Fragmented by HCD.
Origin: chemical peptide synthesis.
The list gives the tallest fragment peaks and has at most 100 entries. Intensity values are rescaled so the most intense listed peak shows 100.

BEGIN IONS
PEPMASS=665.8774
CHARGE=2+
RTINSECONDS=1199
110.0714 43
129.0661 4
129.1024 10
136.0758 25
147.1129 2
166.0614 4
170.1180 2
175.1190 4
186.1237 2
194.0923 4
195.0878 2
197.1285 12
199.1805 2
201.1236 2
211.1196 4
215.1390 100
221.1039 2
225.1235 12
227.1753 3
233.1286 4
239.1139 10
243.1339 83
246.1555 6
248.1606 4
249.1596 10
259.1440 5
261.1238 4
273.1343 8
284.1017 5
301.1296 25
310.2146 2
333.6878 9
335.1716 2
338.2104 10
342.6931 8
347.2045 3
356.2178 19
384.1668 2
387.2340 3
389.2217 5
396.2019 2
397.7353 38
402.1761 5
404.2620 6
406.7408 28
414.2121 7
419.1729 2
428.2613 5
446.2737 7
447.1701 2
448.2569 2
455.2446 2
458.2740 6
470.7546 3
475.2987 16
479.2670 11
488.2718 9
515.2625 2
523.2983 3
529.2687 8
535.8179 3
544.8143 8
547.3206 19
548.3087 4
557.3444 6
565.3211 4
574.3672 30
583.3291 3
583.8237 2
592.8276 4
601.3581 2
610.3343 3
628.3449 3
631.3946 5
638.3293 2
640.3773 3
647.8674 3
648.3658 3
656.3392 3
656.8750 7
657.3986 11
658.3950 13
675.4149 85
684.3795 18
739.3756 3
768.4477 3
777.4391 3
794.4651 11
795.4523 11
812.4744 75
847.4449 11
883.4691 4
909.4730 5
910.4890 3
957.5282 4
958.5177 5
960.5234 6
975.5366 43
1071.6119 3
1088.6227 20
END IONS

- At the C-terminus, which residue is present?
  The residue is lysine (K).

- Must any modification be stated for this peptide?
  No.

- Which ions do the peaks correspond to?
  147.1129 y1+ +K
248.1606 y2+ +T
404.2620 y3+ +R
475.2987 y4+ +A
574.3672 y5+ +V
675.4149 y6+ +T
338.2104 y6++
812.4744 y7+ +H
406.7408 y7++
975.5366 y8+ +Y
488.2718 y8++
1088.6227 y9+ +L
544.8143 y9++
601.3581 y10++ +I
243.1339 b2+ +EI
356.2178 b3+ +L
656.3392 b5+ +YH
592.8276 b10++
129.1024 y1-H2O+
387.2340 y3-NH3+
458.2740 y4-NH3+
557.3444 y5-NH3+
657.3986 y6-H2O+
658.3950 y6-NH3+
794.4651 y7-H2O+
795.4523 y7-NH3+
397.7353 y7-H2O++
957.5282 y8-H2O+
958.5177 y8-NH3+
479.2670 y8-H2O++
225.1235 b2-H2O+
638.3293 b5-H2O+
739.3756 b6-H2O+
455.2446 b8-H2O++
583.8237 b10-H2O++
215.1390 a2+
628.3449 a5+
656.8750 p-H2O++
199.1805 internal-IL-CO
201.1236 internal-TV
211.1196 internal-HT-CO
221.1039 internal-HT-H2O
227.1753 internal-IL
239.1139 internal-HT
273.1343 internal-YH-CO
301.1296 internal-YH
384.1668 internal-YHT-H2O
402.1761 internal-YHT
414.2121 internal-LYH
428.2613 internal-TVAR
515.2625 internal-LYHT
110.0714 imm H
136.0758 imm Y

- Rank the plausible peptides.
  EILYHTVARTK
Confidence: 0.99

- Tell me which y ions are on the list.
  y1, y2, y3, y4, y5, y6, y7, y8, y9 and y10.

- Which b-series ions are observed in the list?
  b2, b3, b5 and b10.

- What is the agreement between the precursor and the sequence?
  The mass error is -0.2 ppm, as the calculated m/z is 665.8775.

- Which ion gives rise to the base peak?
  The peak at m/z 215.1390 is a2+: the first 2 residues (EI), charge 1+, minus CO.